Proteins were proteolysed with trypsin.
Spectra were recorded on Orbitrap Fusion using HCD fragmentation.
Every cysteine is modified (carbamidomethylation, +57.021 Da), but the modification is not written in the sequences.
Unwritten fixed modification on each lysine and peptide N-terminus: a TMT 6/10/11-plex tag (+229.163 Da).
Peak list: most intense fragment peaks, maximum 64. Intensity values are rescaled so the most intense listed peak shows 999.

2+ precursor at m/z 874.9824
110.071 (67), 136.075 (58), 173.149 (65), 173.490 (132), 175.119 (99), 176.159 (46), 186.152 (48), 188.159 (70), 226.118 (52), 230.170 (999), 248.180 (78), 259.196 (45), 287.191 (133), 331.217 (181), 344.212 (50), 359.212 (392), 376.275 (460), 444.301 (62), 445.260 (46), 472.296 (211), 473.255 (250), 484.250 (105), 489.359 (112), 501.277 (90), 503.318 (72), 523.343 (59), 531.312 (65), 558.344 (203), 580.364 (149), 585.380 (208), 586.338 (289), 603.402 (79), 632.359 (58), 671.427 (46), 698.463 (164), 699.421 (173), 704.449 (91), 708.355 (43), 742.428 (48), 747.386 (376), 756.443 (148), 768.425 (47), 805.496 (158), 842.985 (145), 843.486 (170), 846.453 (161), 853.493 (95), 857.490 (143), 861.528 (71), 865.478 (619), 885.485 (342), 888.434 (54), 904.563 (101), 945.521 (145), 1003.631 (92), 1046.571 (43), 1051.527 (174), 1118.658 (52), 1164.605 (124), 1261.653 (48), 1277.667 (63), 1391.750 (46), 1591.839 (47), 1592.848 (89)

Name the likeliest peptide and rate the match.
ELLLYNCLPQTR
Conf.: 99%
Alternatives: -

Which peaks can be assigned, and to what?
136.075	Imm-Y
175.119	y1
230.170	cleaved tag
331.217	a1
359.212	b1
444.301	a2
472.296	b2
484.250	y4-NH3
501.277	y4
585.380	b3
698.463	b4
861.528	b5
888.434	y7
1277.667	y10
Further peaks fit a co-eluting peptide: GPFTDVVTTNLK/2 at m/z 875.51, with y1 376.275, y2 489.359, b3 531.312, y3 603.402, b4 632.359, y4 704.449, b5 747.386, y5 805.496, b6 846.453, y6 904.563, b7 945.521, y7 1003.631, b8 1046.571, y8 1118.658, b10 1261.653